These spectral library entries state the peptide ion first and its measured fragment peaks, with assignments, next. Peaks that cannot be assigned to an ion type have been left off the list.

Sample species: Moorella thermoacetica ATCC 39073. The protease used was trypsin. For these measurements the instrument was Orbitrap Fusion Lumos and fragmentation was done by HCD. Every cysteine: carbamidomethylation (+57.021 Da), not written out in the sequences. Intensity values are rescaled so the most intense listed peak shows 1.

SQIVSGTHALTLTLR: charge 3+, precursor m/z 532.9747
110.072 ... 0.170 Imm-H
175.119 ... 0.452 y1
185.165 ... 0.194 internal-IV-CO
213.161 ... 0.118 internal-IV
216.098 ... 1.000 b2
329.182 ... 0.208 b3
462.786 ... 0.409 y8^2
541.823 ... 0.136 y10^2
576.336 ... 0.138 y11-H2O^2
585.336 ... 0.732 y11^2
625.867 ... 0.108 y12-H2O^2
634.871 ... 0.760 y12^2
691.413 ... 0.720 y13^2
716.467 ... 0.441 y6
746.935 ... 0.152 y14-NH3^2
787.504 ... 0.661 y7
924.564 ... 0.267 y8
1169.665 ... 0.316 y11
Posterior probability: 99%